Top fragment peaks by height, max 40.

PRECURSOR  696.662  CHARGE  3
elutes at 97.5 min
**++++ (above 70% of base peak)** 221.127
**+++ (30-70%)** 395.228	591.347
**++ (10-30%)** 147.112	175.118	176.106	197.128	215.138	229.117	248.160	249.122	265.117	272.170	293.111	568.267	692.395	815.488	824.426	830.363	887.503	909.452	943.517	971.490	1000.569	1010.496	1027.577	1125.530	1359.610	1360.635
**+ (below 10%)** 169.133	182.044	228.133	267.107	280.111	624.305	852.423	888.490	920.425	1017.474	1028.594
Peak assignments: 221.13 a_2, 591.35 y_5, 395.23 y_3, 197.13 internal PV, 147.11 y_1, 249.12 b_2, 215.14 internal TL, 909.45 y_8, 692.40 y_6, 1010.50 y_9, 1359.61 y_12, 248.16 y_2, 1125.53 y_10, 267.11 internal EH, 169.13 internal PV-CO, 852.42 y_7, 920.43 y_16++
Proposed peptides:
* TFTLEHSFDTGC[+57.0215]TPVFTK	0.99
Modified residues: carbamidomethylation on C12
Chemical formula: C94H138N22O30S
Calculated monoisotopic mass: 2086.9670 Da
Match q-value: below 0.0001
Species: Mytilus edulis
Measured neutral mass: 2086.964 Da
Residues whose order the peaks leave open: T1-F2, T3-H6, S7-F8, P14-V15

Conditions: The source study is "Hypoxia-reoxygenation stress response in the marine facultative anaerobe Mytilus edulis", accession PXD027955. The biological material was derived from Mytilus edulis. Recorded for this sample: material: digestive gland mitochondria; extract: phosphoprotein enrichment; treatment: hypoxia-reoxygenation (10 min anoxia, 15 min reoxygenation). The digest was prepared with trypsin. The instrument used was Q Exactive.